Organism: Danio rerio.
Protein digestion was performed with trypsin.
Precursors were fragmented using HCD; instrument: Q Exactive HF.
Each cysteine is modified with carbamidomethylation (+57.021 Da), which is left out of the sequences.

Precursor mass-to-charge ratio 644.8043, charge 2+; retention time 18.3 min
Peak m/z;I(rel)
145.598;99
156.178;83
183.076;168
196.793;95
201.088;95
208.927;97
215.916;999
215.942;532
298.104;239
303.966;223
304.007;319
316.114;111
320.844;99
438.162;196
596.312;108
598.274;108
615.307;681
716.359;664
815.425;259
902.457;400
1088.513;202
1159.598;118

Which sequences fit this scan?
EADASVTPDQQK, firm

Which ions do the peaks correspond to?
615.31 y5, 716.36 y6, 815.43 y7, 902.46 y8, 1088.51 y10, 201.09 b2, 316.11 b3, 598.27 y5-NH3, 183.08 b2-H2O, 298.10 b3-H2O